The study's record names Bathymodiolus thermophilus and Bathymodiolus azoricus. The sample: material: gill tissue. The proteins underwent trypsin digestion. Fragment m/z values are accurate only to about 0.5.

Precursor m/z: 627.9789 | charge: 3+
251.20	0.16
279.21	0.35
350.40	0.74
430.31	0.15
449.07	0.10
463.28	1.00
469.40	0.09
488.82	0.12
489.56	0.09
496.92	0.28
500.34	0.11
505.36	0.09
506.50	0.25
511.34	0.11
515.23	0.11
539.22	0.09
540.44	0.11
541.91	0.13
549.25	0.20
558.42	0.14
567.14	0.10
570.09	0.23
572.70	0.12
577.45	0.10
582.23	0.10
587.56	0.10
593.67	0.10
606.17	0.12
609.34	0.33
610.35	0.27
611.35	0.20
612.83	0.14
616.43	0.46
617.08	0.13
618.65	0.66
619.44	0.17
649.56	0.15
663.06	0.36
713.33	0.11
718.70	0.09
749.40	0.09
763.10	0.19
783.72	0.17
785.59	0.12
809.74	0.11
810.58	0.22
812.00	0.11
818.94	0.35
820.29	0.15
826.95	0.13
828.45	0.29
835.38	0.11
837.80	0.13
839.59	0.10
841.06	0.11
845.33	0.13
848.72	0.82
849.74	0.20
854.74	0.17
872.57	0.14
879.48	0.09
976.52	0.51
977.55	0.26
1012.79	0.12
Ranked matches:
* HMWDPETISNLQLAAR | confident, 99%
PTMs: none; Elemental formula: C82H128N24O25S; Share of listed intensity explained: 16%; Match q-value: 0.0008
Peak annotations: 430.31 (y(4)), 549.25 (b(9)++), 558.42 (y(5)), 570.09 (b(4)), 606.17 (b(10)++), 663.06 (b(11)++), 783.72 (b(13)++), 785.59 (y(7)), 818.94 (b(14)++), 854.74 (b(15)++), 872.57 (y(8))